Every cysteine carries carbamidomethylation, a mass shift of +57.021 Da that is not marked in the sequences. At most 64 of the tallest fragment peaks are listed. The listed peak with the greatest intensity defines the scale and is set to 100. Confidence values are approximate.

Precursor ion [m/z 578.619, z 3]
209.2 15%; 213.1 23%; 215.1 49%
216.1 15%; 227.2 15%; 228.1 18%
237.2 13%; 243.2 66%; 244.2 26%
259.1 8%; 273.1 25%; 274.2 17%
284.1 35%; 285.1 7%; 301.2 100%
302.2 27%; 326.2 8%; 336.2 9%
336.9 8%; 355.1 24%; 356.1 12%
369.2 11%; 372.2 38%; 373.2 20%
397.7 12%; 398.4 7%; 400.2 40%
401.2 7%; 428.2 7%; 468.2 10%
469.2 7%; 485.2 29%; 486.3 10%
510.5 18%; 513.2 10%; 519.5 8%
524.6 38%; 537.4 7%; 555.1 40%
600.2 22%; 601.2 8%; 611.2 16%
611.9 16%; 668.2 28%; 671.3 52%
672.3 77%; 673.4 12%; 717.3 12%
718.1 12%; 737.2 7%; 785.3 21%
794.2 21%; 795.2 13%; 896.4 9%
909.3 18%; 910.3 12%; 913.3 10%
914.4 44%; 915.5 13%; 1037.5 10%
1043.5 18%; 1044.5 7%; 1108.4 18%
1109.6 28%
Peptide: YHVIIAQDGHDYFR - 99%
Modifications: none; Chemical formula: C80H112N22O22; Theoretical neutral mass: 1732.8322 Da; Matched intensity: 47%; Bond coverage: 11 of 13; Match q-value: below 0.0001; Taxon: Bacillus subtilis; Observed mass: 1732.835 Da
Assignments: 485.2 y3, 243.2 y3++, 600.2 y4, 737.2 y5, 369.2 y5++, 794.2 y6, 397.7 y6++, 909.3 y7, 1037.5 y8, 519.5 y8++, 1108.4 y9, 555.1 y9++, 611.2 y10++, 668.2 y11++, 717.3 y12++, 524.6 y13+++, 301.2 b2, 400.2 b3, 513.2 b4, 468.2 y3-NH3, 273.1 a2, 372.2 a3, 401.2 b3 iso1, 486.3 y3 iso1, 601.2 y4 iso1, 795.2 y6 iso1, 910.3 y7 iso1

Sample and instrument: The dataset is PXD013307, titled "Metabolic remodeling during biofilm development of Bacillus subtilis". The sample was sourced from Bacillus subtilis subsp. subtilis NCIB 3610 = ATCC 6051 = DSM 10. The sample: strain: NCIB 3610; material: pellicle biofilm cells; time: 32 h. The proteins underwent trypsin digestion. Ion dissociation was performed by HCD. Fragment m/z values are accurate only to about 0.5.